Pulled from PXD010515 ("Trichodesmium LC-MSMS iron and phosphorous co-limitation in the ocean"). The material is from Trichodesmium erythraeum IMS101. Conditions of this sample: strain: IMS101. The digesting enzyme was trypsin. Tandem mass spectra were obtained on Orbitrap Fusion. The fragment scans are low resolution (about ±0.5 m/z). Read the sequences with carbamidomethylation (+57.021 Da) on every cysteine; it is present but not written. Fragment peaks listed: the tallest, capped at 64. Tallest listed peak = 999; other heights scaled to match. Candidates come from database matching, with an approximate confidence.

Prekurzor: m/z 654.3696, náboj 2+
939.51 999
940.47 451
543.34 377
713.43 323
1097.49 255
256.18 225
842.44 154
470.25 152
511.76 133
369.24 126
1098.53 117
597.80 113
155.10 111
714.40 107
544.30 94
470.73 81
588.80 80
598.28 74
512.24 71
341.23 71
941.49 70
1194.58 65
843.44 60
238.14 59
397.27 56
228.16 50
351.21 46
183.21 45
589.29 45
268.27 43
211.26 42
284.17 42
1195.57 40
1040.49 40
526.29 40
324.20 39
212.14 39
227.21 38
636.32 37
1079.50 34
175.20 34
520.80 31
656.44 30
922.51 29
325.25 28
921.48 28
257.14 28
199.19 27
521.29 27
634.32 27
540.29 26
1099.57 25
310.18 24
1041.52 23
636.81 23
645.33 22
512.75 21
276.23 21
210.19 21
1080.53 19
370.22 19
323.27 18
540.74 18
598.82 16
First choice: IPGTPEGLPAVTR (almost certain)
PTMs: none
Calculated monoisotopic mass: 1306.7245 Da
Mass error: +0.1 ppm
Share of listed intensity explained: 76%
Bond coverage: 10 of 12
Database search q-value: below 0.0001
Protein: Transaldolase (tal, Q118F4)
Protein positions: 142-154
Taxon: Trichodesmium erythraeum
Precursor neutral mass: 1306.725 Da
Order taken from the database: P9-V11
Marked peaks:
939.51 999 [y9]
940.47 451 [y9+i]
543.34 377 [y5]
713.43 323 [y7]
1097.49 255 [y11]
256.18 225 [unassigned]
842.44 154 [y8]
470.25 152 [y9^2]
511.76 133 [y10-H2O^2]
369.24 126 [b4]
1098.53 117 [y11+i]
597.80 113 [y12^2]
155.10 111 [unassigned]
714.40 107 [y7+i]
544.30 94 [y5+i]
470.73 81 [unassigned]
588.80 80 [y12-H2O^2]
598.28 74 [unassigned]
512.24 71 [unassigned]
341.23 71 [a4]
941.49 70 [unassigned]
1194.58 65 [y12]
843.44 60 [y8+i]
238.14 59 [unassigned]
397.27 56 [unassigned]
228.16 50 [unassigned]
351.21 46 [b4-H2O]
183.21 45 [a2]
589.29 45 [unassigned]
268.27 43 [b3]
211.26 42 [b2]
284.17 42 [unassigned]
1195.57 40 [y12+i]
1040.49 40 [y10]
526.29 40 [y5-NH3]
324.20 39 [unassigned]
212.14 39 [unassigned]
227.21 38 [unassigned]
636.32 37 [unassigned]
1079.50 34 [y11-H2O]
175.20 34 [y1]
520.80 31 [y10^2]
656.44 30 [y6]
922.51 29 [y9-NH3]
325.25 28 [unassigned]
921.48 28 [y9-H2O]
257.14 28 [unassigned]
199.19 27 [unassigned]
521.29 27 [unassigned]
634.32 27 [b7-H2O]
540.29 26 [unassigned]
1099.57 25 [unassigned]
310.18 24 [unassigned]
1041.52 23 [y10+i]
636.81 23 [unassigned]
645.33 22 [precursor-H2O^2]
512.75 21 [unassigned]
276.23 21 [y2]
210.19 21 [unassigned]
1080.53 19 [unassigned]
370.22 19 [b4+i]
323.27 18 [unassigned]
540.74 18 [unassigned]
598.82 16 [unassigned]